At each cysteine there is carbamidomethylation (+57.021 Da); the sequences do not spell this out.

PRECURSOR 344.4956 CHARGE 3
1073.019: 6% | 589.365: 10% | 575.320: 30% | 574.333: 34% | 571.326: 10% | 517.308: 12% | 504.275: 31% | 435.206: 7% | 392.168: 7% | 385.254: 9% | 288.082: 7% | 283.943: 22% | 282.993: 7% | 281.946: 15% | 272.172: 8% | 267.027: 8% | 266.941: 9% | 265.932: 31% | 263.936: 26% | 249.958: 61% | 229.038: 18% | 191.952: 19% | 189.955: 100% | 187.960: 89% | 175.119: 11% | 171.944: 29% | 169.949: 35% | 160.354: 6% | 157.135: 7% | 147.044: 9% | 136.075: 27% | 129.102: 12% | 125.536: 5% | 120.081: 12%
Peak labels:
imm(Y) 136.075
y_1 175.119
y_2 272.172
y_3 385.254
y_5 571.326
Hits:
1. YCHADIPR [probable]
Calculated monoisotopic mass: 1030.4654 Da
Explained intensity: 9%
Bonds covered: 4 of 7
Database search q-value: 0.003
From protein: Sacsin (SACS, Q9NZJ4)
Location: 2483-2490
Measured neutral mass: 1030.465 Da
Order taken from the database: Y1-H3, A4-D5

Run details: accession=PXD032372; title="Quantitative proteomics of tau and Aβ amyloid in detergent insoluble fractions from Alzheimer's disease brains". The sample was prepared from Homo sapiens. Conditions of this sample: material: frontal cortex; clinical group: Alzheimer's disease. Protease: trypsin. Instrument: Orbitrap Eclipse (fragmentation by HCD).